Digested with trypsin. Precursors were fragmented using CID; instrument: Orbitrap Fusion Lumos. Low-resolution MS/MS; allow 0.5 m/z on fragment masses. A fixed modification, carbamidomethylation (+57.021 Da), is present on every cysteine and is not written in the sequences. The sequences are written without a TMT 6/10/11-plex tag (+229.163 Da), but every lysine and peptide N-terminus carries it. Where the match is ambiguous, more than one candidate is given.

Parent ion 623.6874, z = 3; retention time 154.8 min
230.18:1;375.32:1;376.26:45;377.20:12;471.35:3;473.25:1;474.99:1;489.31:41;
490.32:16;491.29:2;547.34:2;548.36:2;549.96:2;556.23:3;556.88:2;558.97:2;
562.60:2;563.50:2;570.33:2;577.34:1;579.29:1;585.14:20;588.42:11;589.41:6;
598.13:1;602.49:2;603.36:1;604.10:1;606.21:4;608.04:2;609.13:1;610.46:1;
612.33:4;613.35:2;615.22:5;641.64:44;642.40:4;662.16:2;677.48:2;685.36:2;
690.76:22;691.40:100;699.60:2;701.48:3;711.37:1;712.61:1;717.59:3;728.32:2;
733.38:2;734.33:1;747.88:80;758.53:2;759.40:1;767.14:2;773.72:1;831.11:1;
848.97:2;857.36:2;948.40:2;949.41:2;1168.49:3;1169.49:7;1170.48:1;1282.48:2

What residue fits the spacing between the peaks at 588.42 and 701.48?
Peak-to-peak difference 113.06; matches leucine or isoleucine (L/I), residue mass 113.08.

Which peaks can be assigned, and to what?
376.26 y1; 489.31 y2; 588.42 y3; 701.48 y4; 948.40 b6; 556.23 b7²⁺; 1168.49 b8; 585.14 b8²⁺; 641.64 b9²⁺; 690.76 b10²⁺; 747.88 b11²⁺; 471.35 y2-H2O; 570.33 y3-H2O; 547.34 b7-H2O²⁺; 377.20 y1+i; 490.32 y2+i; 589.41 y3+i

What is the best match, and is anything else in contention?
{"VTMEEEYGLVLK": 0.99}

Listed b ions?
b6, b7, b8, b9, b10 and b11.

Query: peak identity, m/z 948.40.
The peak at m/z 948.40 is assigned to b6, which represents the first 6 residues (VTMEEE), charge 1+.

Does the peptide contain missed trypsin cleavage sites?
Zero.

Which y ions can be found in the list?
y1, y2, y3 and y4.